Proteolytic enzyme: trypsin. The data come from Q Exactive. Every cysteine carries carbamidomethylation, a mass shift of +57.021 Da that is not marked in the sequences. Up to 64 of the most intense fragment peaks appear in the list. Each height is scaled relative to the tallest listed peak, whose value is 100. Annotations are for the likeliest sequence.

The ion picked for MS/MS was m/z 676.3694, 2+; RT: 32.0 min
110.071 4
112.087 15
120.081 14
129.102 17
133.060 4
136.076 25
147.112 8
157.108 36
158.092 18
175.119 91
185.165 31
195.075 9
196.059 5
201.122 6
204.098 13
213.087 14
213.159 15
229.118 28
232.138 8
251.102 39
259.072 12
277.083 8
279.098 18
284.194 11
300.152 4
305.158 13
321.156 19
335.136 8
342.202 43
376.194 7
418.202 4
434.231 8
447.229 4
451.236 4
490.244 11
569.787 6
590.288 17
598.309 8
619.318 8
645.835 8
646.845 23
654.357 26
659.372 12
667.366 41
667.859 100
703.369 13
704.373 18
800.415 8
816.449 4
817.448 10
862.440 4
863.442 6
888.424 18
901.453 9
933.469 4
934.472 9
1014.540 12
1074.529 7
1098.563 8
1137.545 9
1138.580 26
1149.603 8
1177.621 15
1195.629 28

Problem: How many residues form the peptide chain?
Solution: The peptide has 12 residues.

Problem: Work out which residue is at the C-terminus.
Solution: It is arginine (R).

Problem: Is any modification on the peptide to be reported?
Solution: No, there is none to report.

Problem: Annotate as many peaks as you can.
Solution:
- 175.119: y1 +R
- 1098.563: y10
- 1195.629: y11 +P
- 598.309: y11^2
- 800.415: b8
- 901.453: b9 +T
- 451.236: b9^2
- 1014.540: b10 +L
- 1177.621: b11 +Y
- 157.108: y1-H2O
- 158.092: y1-NH3
- 321.156: y2-NH3
- 434.231: y3-NH3
- 667.366: precursor-H2O^2
- 667.859: precursor-NH3^2
- 112.087: immonium R-NH3
- 136.076: immonium Y

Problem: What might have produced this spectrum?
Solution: RPGSTSTLTLYR
Reliability: confident
Other contenders: none

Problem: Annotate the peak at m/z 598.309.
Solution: Peak at m/z 598.309, assigned y11^2: the last 11 residues (PGSTSTLTLYR), charge 2+.

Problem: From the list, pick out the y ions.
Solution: y1, y10 and y11.